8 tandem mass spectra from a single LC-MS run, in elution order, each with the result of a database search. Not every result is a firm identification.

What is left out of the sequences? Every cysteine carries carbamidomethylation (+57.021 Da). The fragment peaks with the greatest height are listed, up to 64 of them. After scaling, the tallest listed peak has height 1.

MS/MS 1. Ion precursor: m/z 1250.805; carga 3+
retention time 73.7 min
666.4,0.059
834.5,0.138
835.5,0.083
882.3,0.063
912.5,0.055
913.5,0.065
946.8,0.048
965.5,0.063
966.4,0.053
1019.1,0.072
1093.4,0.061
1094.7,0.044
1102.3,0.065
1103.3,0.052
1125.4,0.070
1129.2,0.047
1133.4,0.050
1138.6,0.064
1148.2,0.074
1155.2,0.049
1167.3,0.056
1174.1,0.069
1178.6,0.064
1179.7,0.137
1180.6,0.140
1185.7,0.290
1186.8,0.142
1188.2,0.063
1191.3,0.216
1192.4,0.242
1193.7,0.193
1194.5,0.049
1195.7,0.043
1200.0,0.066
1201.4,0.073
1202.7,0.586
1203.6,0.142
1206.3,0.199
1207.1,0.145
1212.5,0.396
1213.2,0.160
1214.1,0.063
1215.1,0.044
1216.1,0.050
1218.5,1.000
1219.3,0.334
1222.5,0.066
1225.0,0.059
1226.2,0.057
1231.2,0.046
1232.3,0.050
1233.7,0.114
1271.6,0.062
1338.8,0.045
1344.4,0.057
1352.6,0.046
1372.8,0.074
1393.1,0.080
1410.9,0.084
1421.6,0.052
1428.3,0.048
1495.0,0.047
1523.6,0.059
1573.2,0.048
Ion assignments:
mz,ion
666.4,b6
834.5,y7
835.5,y7 isotope
965.5,y8
1094.7,y9
1191.3,y10 or y20-NH3 2+
1206.3,b12-H2O
1207.1,b12-H2O isotope
1218.5,parent-H3PO4 3+
1344.4,b25-H3PO4 2+
Best candidate: GPSS(ph)QEDESGGLEDS(ph)PDRGACST(ph)PEMPQFESVK
Match probability: 10%
Next best: GPS(ph)SQEDESGGLEDS(ph)PDRGACST(ph)PEMPQFESVK (prob. 10%); GPSS(ph)QEDESGGLEDS(ph)PDRGACS(ph)TPEMPQFESVK (prob. 5%); GPS(ph)SQEDESGGLEDS(ph)PDRGACS(ph)TPEMPQFESVK (prob. 5%); anything else (prob. 70%)
Same sequence; the site is what is uncertain.

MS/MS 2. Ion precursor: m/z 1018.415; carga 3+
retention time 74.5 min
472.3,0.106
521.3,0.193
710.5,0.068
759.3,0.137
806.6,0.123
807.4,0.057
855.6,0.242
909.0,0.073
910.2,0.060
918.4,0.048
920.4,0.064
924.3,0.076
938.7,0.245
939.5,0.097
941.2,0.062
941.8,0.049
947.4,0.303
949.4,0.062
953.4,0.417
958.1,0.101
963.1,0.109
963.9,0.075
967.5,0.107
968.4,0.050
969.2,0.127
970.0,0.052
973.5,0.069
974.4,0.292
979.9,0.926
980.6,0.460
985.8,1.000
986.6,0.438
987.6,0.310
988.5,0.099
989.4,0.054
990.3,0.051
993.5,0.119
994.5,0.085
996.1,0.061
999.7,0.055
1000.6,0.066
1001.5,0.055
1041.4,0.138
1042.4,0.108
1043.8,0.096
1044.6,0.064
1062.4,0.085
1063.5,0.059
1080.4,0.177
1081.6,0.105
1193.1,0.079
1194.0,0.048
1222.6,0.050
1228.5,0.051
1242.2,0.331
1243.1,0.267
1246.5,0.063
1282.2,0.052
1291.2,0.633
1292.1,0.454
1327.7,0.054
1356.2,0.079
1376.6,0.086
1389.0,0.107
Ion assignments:
mz,ion
472.3,b5
710.5,y14-H3PO4 2+
759.3,y14 2+ or b14-H2O 2+
920.4,y9-H3PO4
941.8,y17 2+
953.4,b18 2+
969.2,b19-H3PO4 2+
985.8,parent-H3PO4 3+
1041.4,b21-H3PO4 2+
1242.2,y23-H3PO4 2+ or y22 2+
1291.2,y23 2+
1356.2,b26 2+
Best candidate: SDVAVPLT(ph)LHGYSDPGSEESGADCSVS(ph)R picked at isotope +1
Match probability: 20%
Next best: SDVAVPLT(ph)LHGYSDPGSEESGADCS(ph)VSR picked at isotope +1 (prob. 15%); SDVAVPLTLHGYS(ph)DPGSEESGADCSVS(ph)R picked at isotope +1 (prob. 10%); SDVAVPLTLHGYS(ph)DPGSEESGADCS(ph)VSR picked at isotope +1 (prob. 10%); anything else (prob. 45%)
Same sequence; the site is what is uncertain.

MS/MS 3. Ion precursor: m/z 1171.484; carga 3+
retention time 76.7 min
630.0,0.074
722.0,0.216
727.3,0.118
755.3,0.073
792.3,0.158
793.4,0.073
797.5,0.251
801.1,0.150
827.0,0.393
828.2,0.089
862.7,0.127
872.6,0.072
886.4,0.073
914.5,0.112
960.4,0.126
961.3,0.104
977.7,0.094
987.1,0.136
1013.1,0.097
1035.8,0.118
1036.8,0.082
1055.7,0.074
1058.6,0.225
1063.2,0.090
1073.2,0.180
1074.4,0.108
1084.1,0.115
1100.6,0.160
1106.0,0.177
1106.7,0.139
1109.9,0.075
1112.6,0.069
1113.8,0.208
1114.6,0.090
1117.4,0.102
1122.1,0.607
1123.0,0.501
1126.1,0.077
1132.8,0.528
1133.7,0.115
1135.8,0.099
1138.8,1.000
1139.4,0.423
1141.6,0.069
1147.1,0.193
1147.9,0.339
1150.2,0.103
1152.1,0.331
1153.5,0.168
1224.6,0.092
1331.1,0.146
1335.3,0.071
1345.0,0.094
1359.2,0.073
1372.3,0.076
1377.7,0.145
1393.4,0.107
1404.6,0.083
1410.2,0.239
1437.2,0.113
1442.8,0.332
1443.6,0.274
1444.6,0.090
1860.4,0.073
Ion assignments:
mz,ion
722.0,y13 2+ or y20-H2O 3+
727.3,y6
827.0,y15 2+
862.7,y16 2+
886.4,b15-H2O 2+
977.7,y18 2+
987.1,b18-H3PO4 2+
1013.1,y19 2+
1035.8,b18 2+ or b19-H3PO4 2+
1058.6,y9
1138.8,parent-H3PO4 3+
1331.1,y24-H3PO4 2+
1345.0,b25-H3PO4 2+
1393.4,b26-H3PO4 2+ or b25 2+
1410.2,y26-H3PO4 2+
1442.8,y13
1443.6,y13 isotope
1860.4,b16
Best candidate: LDGET(ph)ASDS(ph)ES(ph)RAETAPLPTSVDDTPEVLNR
Match probability: 25%
Next best: LDGET(ph)AS(ph)DS(ph)ESRAETAPLPTSVDDTPEVLNR (prob. 20%); LDGETAS(ph)DS(ph)ES(ph)RAETAPLPTSVDDTPEVLNR (prob. 10%); LDGET(ph)AS(ph)DSES(ph)RAETAPLPTSVDDTPEVLNR (prob. 5%); anything else (prob. 40%)
Same sequence; the site is what is uncertain.

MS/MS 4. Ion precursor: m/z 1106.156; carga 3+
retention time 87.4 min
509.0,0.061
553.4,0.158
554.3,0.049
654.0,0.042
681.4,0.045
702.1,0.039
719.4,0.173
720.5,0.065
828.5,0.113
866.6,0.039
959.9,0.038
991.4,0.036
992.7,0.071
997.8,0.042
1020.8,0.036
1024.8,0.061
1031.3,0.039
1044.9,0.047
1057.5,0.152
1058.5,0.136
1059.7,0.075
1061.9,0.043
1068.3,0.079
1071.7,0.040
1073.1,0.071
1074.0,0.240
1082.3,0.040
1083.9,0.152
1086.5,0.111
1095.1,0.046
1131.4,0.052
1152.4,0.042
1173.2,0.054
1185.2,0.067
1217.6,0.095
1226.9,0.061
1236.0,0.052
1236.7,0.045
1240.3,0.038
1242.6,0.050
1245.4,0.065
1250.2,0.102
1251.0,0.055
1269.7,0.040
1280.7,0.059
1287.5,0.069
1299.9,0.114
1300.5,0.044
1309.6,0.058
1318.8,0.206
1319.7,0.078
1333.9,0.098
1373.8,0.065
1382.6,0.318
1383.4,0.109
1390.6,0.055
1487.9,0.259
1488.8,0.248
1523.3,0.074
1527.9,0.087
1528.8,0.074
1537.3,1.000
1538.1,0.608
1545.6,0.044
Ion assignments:
mz,ion
553.4,y5
554.3,y5 isotope
681.4,y6
719.4,b7
720.5,b7 isotope
828.5,y7
1057.5,y9
1095.1,b19 2+
1269.7,b23-H3PO4 2+
1287.5,b13-H3PO4
1299.9,y22 2+
1318.8,b23 2+
1333.9,b24-H3PO4 2+
1382.6,b24 2+
1487.9,b26 2+ or y26-H2O 2+
1537.3,b27 2+
Best candidate: VQPPSPLPSSIDS(ph)NS(ph)S(ph)PEEATQFQPIVPK
Match probability: 15%
Next best: VQPPSPLPS(ph)SIDSNS(ph)S(ph)PEEATQFQPIVPK (prob. 10%); VQPPSPLPSS(ph)IDSNS(ph)S(ph)PEEATQFQPIVPK (prob. 10%); VQPPSPLPS(ph)S(ph)IDSNSS(ph)PEEATQFQPIVPK (prob. 10%); anything else (prob. 55%)
Same sequence; the site is what is uncertain.

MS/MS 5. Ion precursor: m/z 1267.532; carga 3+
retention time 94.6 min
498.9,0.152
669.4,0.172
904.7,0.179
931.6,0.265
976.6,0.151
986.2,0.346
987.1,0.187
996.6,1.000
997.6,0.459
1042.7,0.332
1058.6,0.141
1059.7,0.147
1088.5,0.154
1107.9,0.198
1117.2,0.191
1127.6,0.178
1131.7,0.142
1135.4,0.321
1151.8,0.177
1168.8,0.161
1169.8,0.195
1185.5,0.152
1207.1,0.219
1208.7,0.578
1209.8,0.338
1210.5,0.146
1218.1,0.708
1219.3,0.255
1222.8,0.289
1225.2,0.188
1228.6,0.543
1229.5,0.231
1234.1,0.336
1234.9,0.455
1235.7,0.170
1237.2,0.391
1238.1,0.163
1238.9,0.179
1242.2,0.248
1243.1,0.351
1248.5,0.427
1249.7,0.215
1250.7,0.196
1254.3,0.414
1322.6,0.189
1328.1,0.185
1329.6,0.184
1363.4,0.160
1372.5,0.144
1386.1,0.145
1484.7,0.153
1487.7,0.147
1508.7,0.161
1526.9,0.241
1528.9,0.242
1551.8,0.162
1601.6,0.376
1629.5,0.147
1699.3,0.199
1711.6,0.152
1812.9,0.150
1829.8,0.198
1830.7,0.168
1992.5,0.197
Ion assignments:
mz,ion
498.9,y9 2+
904.7,y16 2+
976.6,b18-H3PO4 2+
986.2,y17 2+
996.6,y9
997.6,y9 isotope
1042.7,y18 2+
1127.6,y10
1185.5,b10
1207.1,y21 2+
1234.9,parent-H3PO4 3+
1254.3,b11-H2O
1328.1,b23-H2O 2+
1829.8,b16
1830.7,b16 isotope
Best candidate: DNPAFS(ph)MLNDSDDDVIYGSDYEEMPLQNGQAIR picked at isotope +1
Match probability: 55%
Next best: DNPAFS(ph)MLN(deam)DSDDDVIYGSDYEEMPLQNGQAIR (prob. 15%); DN(deam)PAFS(ph)MLNDSDDDVIYGSDYEEMPLQNGQAIR (prob. 10%); DNPAFSMLNDS(ph)DDDVIYGSDYEEMPLQNGQAIR picked at isotope +1 (prob. 10%)

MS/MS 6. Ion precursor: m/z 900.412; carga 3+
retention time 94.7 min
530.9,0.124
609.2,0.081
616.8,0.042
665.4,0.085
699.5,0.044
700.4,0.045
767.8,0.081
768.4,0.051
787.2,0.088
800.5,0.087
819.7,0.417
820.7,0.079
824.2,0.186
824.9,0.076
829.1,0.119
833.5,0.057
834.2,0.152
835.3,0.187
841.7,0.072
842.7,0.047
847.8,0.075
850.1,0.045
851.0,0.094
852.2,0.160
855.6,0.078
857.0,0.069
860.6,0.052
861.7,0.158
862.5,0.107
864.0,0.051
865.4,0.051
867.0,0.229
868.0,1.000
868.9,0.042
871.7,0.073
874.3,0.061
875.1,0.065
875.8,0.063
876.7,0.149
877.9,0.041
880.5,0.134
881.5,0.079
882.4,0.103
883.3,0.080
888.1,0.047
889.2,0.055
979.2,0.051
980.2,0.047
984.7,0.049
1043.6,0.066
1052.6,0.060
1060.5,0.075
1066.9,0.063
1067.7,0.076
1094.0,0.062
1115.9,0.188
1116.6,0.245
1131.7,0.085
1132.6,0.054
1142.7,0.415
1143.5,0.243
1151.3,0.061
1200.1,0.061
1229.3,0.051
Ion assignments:
mz,ion
530.9,y9 2+
665.4,y11 2+
699.5,y6
768.4,y7-H3PO4
800.5,y20 3+
865.4,y8-H3PO4
868.0,parent-H3PO4 3+
1060.5,y9
1115.9,y18 2+
1142.7,b11 or y19-H2O 2+
1200.1,y20 2+
Best candidate: GSVGPAPS(ph)LS(ph)ELDLRPPS(ph)PINLSR
Match probability: 85%
Next best: GSVGPAPS(ph)LS(ph)ELDLRPPSPINLS(ph)R (prob. 5%)
Same sequence; the site is what is uncertain.
Backbone bonds with an ion: 5 of 23
From protein: Proline-rich transmembrane protein 3 (Prrt3, Q6PE13)

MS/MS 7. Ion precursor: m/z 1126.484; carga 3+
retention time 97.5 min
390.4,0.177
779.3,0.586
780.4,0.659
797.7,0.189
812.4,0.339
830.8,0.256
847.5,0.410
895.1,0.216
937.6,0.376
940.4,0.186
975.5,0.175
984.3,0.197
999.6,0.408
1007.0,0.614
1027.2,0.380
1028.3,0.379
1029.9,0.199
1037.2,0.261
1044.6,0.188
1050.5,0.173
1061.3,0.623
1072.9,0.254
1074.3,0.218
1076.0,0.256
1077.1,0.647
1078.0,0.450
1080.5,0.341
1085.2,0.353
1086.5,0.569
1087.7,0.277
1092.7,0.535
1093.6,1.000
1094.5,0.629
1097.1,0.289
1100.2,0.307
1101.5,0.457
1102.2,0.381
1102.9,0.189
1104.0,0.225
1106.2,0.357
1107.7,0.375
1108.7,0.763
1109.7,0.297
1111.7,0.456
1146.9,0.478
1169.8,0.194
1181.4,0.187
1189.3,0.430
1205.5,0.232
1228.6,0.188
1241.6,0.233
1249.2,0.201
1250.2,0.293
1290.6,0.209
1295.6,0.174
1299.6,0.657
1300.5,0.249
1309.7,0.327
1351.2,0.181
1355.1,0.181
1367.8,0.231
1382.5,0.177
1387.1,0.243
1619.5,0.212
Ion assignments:
mz,ion
390.4,y7 2+
779.3,y7
797.7,y14 2+
975.5,y9
1029.9,b17 2+
1086.5,b18 2+
1093.6,parent-H3PO4 3+
1205.5,y11
1250.2,b21 2+
1290.6,b11 or b22-H2O 2+
1299.6,b22 2+
1382.5,y25-H3PO4 2+
Best candidate: EQQEDSS(ph)ATSFS(ph)DLPLYLDDPVPPPSPER picked at isotope +1
Match probability: 10%
Next best: EQQEDS(ph)SATSFS(ph)DLPLYLDDPVPPPSPER picked at isotope +1 (prob. 10%); EQQEDS(ph)SATS(ph)FSDLPLYLDDPVPPPSPER picked at isotope +1 (prob. 10%); EQQEDS(ph)S(ph)ATSFSDLPLYLDDPVPPPSPER picked at isotope +1 (prob. 10%); anything else (prob. 60%)
Same sequence; the site is what is uncertain.

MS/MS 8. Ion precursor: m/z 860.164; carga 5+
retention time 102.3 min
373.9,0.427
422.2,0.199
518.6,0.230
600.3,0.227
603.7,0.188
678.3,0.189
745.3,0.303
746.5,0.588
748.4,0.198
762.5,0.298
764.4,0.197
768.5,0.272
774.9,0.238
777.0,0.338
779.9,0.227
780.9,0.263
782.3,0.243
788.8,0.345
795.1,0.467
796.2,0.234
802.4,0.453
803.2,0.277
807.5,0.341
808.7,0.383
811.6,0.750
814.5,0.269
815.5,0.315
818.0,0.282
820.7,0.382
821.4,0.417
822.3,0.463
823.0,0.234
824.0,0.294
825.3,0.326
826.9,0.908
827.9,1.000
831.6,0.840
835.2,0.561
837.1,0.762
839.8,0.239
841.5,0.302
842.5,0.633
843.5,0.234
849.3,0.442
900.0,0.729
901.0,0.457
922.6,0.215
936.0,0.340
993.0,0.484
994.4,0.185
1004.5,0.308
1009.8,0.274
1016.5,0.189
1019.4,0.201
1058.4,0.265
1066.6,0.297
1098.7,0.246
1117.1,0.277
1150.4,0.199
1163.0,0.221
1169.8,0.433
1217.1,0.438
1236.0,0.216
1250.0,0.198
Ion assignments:
mz,ion
373.9,y6 2+
422.2,y3
746.5,y6
807.5,b7
900.0,y14 2+
1009.8,b17 2+
1066.6,y17 2+
1250.0,b21 2+
Best candidate: LIPLLEQPVTEDDS(ph)EEEFFDAPCS(ph)PLEECPQVSCR picked at isotope +1
Match probability: 30%
Next best: LIPLLEQPVT(ph)EDDSEEEFFDAPCS(ph)PLEECPQVSCR picked at isotope +1 (prob. 25%); anything else (prob. 45%)
Same sequence; the site is what is uncertain.

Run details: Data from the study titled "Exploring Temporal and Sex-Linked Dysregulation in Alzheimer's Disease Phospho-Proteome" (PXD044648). Biological source: Mus musculus. Global hippocampal phosphoproteome profiling of the 5XFAD familial Alzheimer's disease mouse model versus wild-type mice across three ages (three, six and nine months) with equal numbers of males and females. These runs belong to the nine-month time point. Hippocampus lysed in 2% SDS with protease/phosphatase inhibitors, FASP digestion with LysC/trypsin, C18 desalting, TiO2 phosphopeptide enrichment; 300 ng injected, randomized; NanoAcquity UPLC with Orbitrap Elite LC-MS/MS. Sample conditions: material: hippocampus; time: 9 months of age; extract: TiO2-enriched phosphopeptides. Protease for the digest: trypsin. Spectra were recorded on LTQ Orbitrap Elite using CID fragmentation. Fragment tolerance: 0.5 m/z.